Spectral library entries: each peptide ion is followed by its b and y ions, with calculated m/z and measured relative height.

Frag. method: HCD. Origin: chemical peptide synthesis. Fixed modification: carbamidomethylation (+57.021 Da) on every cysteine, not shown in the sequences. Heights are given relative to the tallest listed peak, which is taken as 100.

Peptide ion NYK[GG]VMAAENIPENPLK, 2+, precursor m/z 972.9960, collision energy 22
[
1425.741:41 "y13"
1326.672:48 "y12"
1248.604:68 "b10"
1195.632:33 "y11"
1124.595:45 "y10"
1053.557:22 "y9"
1021.477:12 "b8"
924.515:16 "y8"
915.975:26 "y15++"
834.443:25 "y14++"
821.397:25 "b6"
810.472:11 "y7"
750.360:20 "b5"
697.388:100 "y6"
619.320:34 "b4"
520.251:36 "b3"
471.293:13 "y4"
357.250:20 "y3"
]

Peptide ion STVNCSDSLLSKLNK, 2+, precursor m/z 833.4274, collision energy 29
[
1477.768:16 "y13"
1405.699:13 "b13"
1378.699:72 "y12"
1264.657:52 "y11"
1104.626:57 "y10"
1017.594:32 "y9"
902.567:46 "y8"
739.388:56 "y13++"
702.451:37 "y6"
689.853:100 "y12++"
632.832:26 "y11++"
589.367:63 "y5"
562.229:20 "b5"
502.335:27 "y4"
402.198:13 "b4"
374.240:36 "y3"
261.156:53 "y2"
189.087:42 "b2"
147.113:54 "y1"
]

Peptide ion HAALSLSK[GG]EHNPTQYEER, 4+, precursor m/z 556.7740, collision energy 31
[
1036.469:9 "y8"
922.427:29 "y7"
916.432:6 "y14++"
872.916:7 "y13++"
825.374:15 "y6"
816.374:64 "y12++"
814.911:7 "b14++"
772.858:22 "y11++"
750.881:11 "b13++"
724.326:98 "y5"
700.357:3 "b12++"
680.373:10 "b7"
651.831:46 "b11++"
596.267:100 "y4"
594.810:14 "b10++"
593.341:27 "b6"
587.268:7 "y9++"
543.609:5 "b14+++"
518.738:4 "y8++"
500.923:14 "b13+++"
480.257:70 "b5"
467.241:6 "b12+++"
461.717:19 "y7++"
434.890:11 "b11+++"
433.204:31 "y3"
393.224:26 "b4"
340.690:2 "b7++"
304.162:26 "y2"
298.637:9 "y4++"
280.140:16 "b3"
240.632:2 "b5++"
209.103:36 "b2"
175.119:12 "y1"
]

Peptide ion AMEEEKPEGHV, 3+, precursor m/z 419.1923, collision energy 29
[
924.442:7 "y8"
795.400:12 "y7"
666.357:20 "y6"
592.766:18 "y10++"
538.262:100 "y5"
527.246:29 "y9++"
462.725:7 "y8++"
441.209:9 "y4"
398.203:4 "y7++"
333.682:8 "y6++"
312.167:18 "y3"
269.635:8 "y5++"
255.145:14 "y2"
203.085:16 "b2"
118.086:3 "y1"
]

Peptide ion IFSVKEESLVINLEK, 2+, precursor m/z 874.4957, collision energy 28
[
1601.879:6 "b14"
1487.832:24 "y13"
1472.836:7 "b13"
1400.800:11 "y12"
1359.752:11 "b12"
1301.731:68 "y11"
1245.709:24 "b11"
1173.636:100 "y10"
1132.625:38 "b10"
1044.594:47 "y9"
1033.556:25 "b9"
920.472:11 "b8"
915.551:41 "y8"
833.440:22 "b7"
828.519:16 "y7"
817.954:46 "y14++"
801.443:4 "b14++"
744.419:80 "y13++"
736.922:7 "b13++"
715.435:31 "y6"
704.398:28 "b6"
700.903:28 "y12++"
680.380:9 "b12++"
651.369:46 "y11++"
623.358:8 "b11++"
616.366:51 "y5"
575.355:11 "b5"
566.816:12 "b10++"
517.282:4 "b9++"
503.282:70 "y4"
447.260:14 "b4"
389.239:28 "y3"
348.192:57 "b3"
276.155:32 "y2"
261.160:51 "b2"
147.113:25 "y1"
]

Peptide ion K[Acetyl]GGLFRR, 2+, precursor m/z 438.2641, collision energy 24
[
705.415:22 "y6"
701.409:81 "b6"
545.308:4 "b5"
478.288:15 "y3"
398.240:15 "b4"
353.211:13 "y6++"
331.220:3 "y2"
324.701:18 "y5++"
285.156:31 "b3"
228.134:30 "b2"
175.119:100 "y1"
]

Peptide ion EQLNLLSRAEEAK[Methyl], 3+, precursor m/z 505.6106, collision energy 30
[
917.505:1 "y8"
804.421:2 "y7"
693.391:5 "y12++"
629.362:100 "y11++"
572.820:88 "y10++"
561.288:3 "y5"
515.798:39 "y9++"
490.251:1 "y4"
459.256:46 "y8++"
402.714:30 "y7++"
361.208:4 "y3"
359.198:2 "y6++"
258.108:7 "b2"
232.166:36 "y2"
161.128:6 "y1"
]

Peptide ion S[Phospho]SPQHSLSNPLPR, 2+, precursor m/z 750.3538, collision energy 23
[
1228.536:9 "b11"
1148.617:33 "y10"
1020.559:37 "y9"
1018.399:13 "b9"
904.356:8 "b8"
883.500:47 "y8"
796.468:22 "y7"
683.383:29 "y6"
666.855:62 "y12++"
623.339:100 "y11++"
617.208:11 "b5"
596.352:12 "y5"
510.783:15 "y9++"
482.309:27 "y4"
272.172:38 "y2"
]

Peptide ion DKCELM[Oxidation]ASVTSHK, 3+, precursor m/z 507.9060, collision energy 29
[
989.508:4 "y9"
951.391:9 "b8"
876.424:13 "y8"
864.359:15 "b7"
793.322:22 "b6"
729.389:100 "y7"
688.303:4 "b12++"
658.352:81 "y6"
646.286:57 "b5"
639.794:27 "y11++"
571.320:71 "y5"
533.202:31 "b4"
495.258:11 "y9++"
476.199:9 "b8++"
472.251:81 "y4"
438.716:11 "y8++"
432.683:5 "b7++"
404.160:4 "b3"
397.165:47 "b6++"
371.204:19 "y3"
329.680:25 "y6++"
323.647:10 "b5++"
286.164:4 "y5++"
284.172:16 "y2"
244.129:10 "b2"
236.629:4 "y4++"
147.113:31 "y1"
]

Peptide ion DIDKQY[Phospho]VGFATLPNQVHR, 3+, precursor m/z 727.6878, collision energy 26
[
1431.656:5 "b12"
1318.572:6 "b11"
1217.524:6 "b10"
1146.487:10 "b9"
1035.569:2 "y9"
1003.972:2 "b17++"
999.418:11 "b8"
976.973:2 "y16++"
964.532:14 "y8"
942.397:7 "b7"
863.485:13 "y7"
855.412:2 "y14++"
843.328:2 "b6"
750.401:100 "y6"
716.331:2 "b12++"
659.789:19 "b11++"
653.348:3 "y5"
620.333:1 "y11++"
609.266:13 "b10++"
573.747:15 "b9++"
518.288:2 "y9++"
500.213:5 "b8++"
482.770:2 "y8++"
432.246:9 "y7++"
411.246:1 "y3"
375.704:40 "y6++"
312.178:2 "y2"
175.119:5 "y1"
]

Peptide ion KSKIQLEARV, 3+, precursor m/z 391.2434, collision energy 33
[
828.494:41 "y7"
715.410:46 "y6"
587.351:69 "y5"
585.372:3 "b5"
522.314:49 "y9++"
478.798:14 "y8++"
474.267:100 "y4"
414.751:1 "y7++"
345.224:94 "y3"
344.229:4 "b3"
294.179:6 "y5++"
274.187:8 "y2"
229.160:6 "b4++"
216.134:82 "b2"
118.086:4 "y1"
]

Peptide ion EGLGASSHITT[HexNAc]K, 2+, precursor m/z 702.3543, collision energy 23
[
1104.553:87 "y9"
976.495:100 "y7"
852.421:53 "b9"
609.322:36 "y10++"
552.780:51 "y9++"
451.240:31 "y2"
357.177:30 "b4"
]

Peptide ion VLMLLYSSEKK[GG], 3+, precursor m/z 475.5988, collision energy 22
[
968.505:43 "y7"
855.421:79 "y6"
692.357:83 "y5"
663.360:22 "y10++"
606.818:100 "y9++"
605.325:42 "y4"
570.368:13 "b5"
541.298:23 "y8++"
518.293:12 "y3"
484.756:27 "y7++"
428.214:22 "y6++"
389.251:5 "y2"
346.682:12 "y5++"
344.200:20 "b3"
261.156:17 "y1"
213.160:91 "b2"
]